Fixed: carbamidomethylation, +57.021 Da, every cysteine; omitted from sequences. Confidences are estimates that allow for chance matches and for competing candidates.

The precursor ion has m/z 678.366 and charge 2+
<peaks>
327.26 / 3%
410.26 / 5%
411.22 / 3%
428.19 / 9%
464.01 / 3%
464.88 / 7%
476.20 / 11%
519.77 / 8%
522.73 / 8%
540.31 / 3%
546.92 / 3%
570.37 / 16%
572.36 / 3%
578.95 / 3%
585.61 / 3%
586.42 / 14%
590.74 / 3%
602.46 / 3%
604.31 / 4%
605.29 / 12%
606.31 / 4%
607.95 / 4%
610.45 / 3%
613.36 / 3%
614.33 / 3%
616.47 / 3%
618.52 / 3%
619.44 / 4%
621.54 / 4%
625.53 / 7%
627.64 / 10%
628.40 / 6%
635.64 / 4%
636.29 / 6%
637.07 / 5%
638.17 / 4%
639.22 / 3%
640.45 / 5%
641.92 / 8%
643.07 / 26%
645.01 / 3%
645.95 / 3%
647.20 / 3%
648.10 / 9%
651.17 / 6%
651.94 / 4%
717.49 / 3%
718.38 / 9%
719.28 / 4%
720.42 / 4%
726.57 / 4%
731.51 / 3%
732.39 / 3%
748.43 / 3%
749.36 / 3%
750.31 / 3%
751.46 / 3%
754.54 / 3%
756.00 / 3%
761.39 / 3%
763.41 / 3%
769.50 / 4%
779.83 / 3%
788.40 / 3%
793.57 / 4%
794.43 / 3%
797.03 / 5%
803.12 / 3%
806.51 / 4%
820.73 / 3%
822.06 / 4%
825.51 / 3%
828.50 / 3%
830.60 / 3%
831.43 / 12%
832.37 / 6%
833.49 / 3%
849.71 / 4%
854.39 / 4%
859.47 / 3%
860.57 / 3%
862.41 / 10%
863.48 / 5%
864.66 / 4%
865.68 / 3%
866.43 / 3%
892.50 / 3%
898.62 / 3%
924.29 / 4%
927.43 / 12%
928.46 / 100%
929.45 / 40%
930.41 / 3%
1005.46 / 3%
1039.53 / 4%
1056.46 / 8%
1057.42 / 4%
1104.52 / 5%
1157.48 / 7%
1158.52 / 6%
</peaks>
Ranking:
* TPTQPLLESGFR[Label:13C(6)15N(4)] (confidence 99%)
PTMs: a heavy SILAC label on R12 | Cleavages seen: 6 of 11 | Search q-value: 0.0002 | Source protein: Tensin-1 (TNS1, Q9HBL0) | Neutral mass: 1354.717 Da | Order taken from the database: T1-T3, S9-R12
Peak identities: [(410.26, "b4-H2O+"), (428.19, "b4+"), (476.20, "y4+"), (519.77, "y9-H2O++"), (570.37, "y10-H2O++"), (605.29, "y5+"), (606.31, "y5+ iso1"), (718.38, "y6+"), (719.28, "y6+ iso1"), (831.43, "y7+"), (832.37, "y7+ iso1"), (862.41, "b8-H2O+"), (928.46, "y8+"), (929.45, "y8+ iso1"), (1039.53, "y9-NH3+"), (1056.46, "y9+"), (1057.42, "y9+ iso1")]

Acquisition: The sample was taken from Homo sapiens. Sample details: strain: RPE-1; material: cell lysate; extract: GFP nanotrap immunoprecipitation; silac channels: GFP (light), GFP-SNX3 (medium), GFP-SNX12 (heavy). The protease used was trypsin. Run on LTQ Orbitrap Velos, fragmented with CID. Fragment tolerance: 0.5 m/z.